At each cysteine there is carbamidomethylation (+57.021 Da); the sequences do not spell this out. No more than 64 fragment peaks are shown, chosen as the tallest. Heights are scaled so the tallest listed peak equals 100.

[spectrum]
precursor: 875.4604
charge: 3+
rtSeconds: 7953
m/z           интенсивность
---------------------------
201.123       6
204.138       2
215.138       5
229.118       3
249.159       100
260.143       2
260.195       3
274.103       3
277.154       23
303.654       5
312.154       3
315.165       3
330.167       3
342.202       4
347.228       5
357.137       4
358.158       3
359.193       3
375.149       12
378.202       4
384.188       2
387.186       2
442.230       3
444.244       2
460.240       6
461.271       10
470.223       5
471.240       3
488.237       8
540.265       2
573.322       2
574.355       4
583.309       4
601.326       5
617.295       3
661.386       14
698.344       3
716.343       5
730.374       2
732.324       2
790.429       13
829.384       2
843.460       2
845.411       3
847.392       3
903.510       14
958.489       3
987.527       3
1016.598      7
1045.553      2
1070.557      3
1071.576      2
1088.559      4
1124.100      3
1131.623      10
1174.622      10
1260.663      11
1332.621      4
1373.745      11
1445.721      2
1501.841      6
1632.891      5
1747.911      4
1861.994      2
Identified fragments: 201.12 -> internal SI, 215.14 -> internal IT, 229.12 -> internal DI, 249.16 -> a2, 260.14 -> internal MK, 260.20 -> y2, 274.10 -> internal GTD, 277.15 -> b2, 312.15 -> internal TDI-H2O, 315.17 -> internal SIN, 330.17 -> internal TDI, 342.20 -> internal DIL, 347.23 -> y3, 358.16 -> internal LED, 375.15 -> internal TGTD, 378.20 -> b3, 387.19 -> internal GTDI, 444.24 -> y4-NH3, 461.27 -> y4, 574.36 -> y5, 661.39 -> y6, 790.43 -> y7, 903.51 -> y8, 1016.60 -> y9, 1124.10 -> y20^2+, 1131.62 -> y10, 1174.62 -> y21^2+, 1260.66 -> y11, 1373.75 -> y12, 1501.84 -> y13, 1632.89 -> y14, 1747.91 -> y15
Assignment: YITGTDILDMKLEDILESINSIK 99%
PTMs: none; Elemental formula: C116H194N26O40S; Monoisotopic mass: 2623.3666 Da; Explained intensity: 74%; Protein: Transmembrane emp24 domain-containing protein 5 (TMED5, Q9Y3A6); Neutral mass: 2623.359 Da; Stretches of unproven order: Y1-I2, G4-L8, I22-K23

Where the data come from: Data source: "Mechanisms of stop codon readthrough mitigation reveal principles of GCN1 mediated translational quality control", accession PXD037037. Species listed for the study: Caenorhabditis elegans and Homo sapiens. The study examines how metazoan cells clear proteins made by stop codon readthrough into the 3′UTR, involving the BAG6 chaperone complex and the ribosome collision sensor GCN1. Proteomics covers affinity pull-downs (GFP-Trap interactome and mRNA pull-down of a YFP reporter) from C. elegans and samples from human HEK293 cells. Proteins were proteolysed with trypsin. Instrument: Q Exactive HF; fragmentation: HCD.